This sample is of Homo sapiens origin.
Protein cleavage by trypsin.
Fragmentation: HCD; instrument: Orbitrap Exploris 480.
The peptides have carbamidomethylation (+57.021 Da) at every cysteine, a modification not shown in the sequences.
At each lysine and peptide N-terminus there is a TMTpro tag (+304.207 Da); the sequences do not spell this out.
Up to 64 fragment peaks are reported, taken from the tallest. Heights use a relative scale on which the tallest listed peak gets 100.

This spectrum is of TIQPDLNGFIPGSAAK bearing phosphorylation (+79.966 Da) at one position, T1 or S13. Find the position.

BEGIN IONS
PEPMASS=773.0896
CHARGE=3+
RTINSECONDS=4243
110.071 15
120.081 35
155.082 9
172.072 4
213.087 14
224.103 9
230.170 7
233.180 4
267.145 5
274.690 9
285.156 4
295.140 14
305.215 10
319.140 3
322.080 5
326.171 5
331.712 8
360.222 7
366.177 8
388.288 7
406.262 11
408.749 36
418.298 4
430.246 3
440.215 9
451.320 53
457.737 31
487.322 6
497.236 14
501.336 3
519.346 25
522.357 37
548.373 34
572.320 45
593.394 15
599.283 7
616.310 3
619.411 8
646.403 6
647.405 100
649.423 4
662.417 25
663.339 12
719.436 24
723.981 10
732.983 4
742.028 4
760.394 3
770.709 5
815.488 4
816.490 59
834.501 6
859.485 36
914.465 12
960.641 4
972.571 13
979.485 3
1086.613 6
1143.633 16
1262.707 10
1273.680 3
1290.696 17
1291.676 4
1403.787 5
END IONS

The residue carrying it is S13: TIQPDLNGFIPGS(+79.97)AAK. y6++ at 457.737, b3 at 647.405 and b5 at 859.485 will fit S13 but will not fit T1.

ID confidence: 0.99
Fragment assignments:
| m/z | ion |
|---|---|
| 451.320 | y1 |
| 522.357 | y2 |
| 593.394 | y3 |
| 760.394 | y4 |
| 914.465 | y6 |
| 457.737 | y6++ |
| 406.262 | b1 |
| 519.346 | b2 |
| 647.405 | b3 |
| 859.485 | b5 |
| 972.571 | b6 |
| 1086.613 | b7 |
| 1143.633 | b8 |
| 1290.696 | b9 |
| 1403.787 | b10 |
| 662.417 | y4-H3PO4 |
| 331.712 | y4-H3PO4++ |
| 719.436 | y5-H3PO4 |
| 360.222 | y5-H3PO4++ |
| 816.490 | y6-H3PO4 |
| 408.749 | y6-H3PO4++ |
| 501.336 | b2-H2O |
| 1273.680 | b9-NH3 |
| 619.411 | a3 |
| 1262.707 | a9 |
| 155.082 | int PG |
| 172.072 | int NG |
| 213.087 | int PD |
| 285.156 | int LNG |
| 319.140 | int NGF |
| 322.080 | int PGS(+79.97) |
| 326.171 | int PDL |
| 440.215 | int PDLN |
| 497.236 | int PDLNG |
| 120.081 | immonium F |
| 305.215 | cleaved tag |